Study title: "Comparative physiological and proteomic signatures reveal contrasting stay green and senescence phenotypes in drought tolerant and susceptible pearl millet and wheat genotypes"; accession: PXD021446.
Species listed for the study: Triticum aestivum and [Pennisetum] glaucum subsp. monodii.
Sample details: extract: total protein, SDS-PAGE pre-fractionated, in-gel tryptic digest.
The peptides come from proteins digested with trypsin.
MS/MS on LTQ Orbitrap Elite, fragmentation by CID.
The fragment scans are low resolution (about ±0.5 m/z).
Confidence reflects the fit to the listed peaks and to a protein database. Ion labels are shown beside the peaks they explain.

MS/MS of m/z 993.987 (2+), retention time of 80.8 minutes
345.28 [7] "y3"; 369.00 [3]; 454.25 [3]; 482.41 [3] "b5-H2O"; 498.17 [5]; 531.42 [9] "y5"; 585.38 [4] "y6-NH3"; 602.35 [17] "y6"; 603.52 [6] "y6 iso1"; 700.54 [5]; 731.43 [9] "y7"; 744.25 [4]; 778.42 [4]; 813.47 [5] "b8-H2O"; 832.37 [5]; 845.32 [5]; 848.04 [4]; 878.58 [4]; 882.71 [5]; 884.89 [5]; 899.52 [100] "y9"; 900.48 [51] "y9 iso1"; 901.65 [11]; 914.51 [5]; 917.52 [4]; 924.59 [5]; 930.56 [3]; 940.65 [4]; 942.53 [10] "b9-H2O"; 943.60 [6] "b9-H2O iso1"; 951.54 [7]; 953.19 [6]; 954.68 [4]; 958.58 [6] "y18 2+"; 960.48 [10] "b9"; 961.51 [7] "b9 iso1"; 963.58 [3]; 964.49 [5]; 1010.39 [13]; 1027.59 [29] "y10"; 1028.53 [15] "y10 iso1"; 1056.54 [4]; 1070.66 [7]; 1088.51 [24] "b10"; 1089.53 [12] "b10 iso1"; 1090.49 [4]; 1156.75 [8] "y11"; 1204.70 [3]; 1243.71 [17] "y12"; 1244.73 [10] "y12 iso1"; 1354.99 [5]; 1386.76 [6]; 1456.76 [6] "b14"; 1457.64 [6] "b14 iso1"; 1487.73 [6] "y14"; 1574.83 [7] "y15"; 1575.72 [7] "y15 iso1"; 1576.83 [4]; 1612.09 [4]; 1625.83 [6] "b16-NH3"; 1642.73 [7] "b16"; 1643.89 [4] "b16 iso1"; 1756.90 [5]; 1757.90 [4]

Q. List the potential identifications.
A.
1) ALDISDESEQPAEASVLGR - 0.99

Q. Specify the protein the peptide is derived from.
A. UDENN domain-containing protein (LOC123078440, A0A3B6GSK3, Triticum aestivum), residues 784 to 802 (shared; other genes: 3).

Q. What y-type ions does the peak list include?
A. y3, y5, y6, y7, y9, y10, y11, y12, y14, y15 and y18.

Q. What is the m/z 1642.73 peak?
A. m/z 1642.73 is labelled b16, which refers to the first 16 residues (ALDISDESEQPAEASV), charge 1+.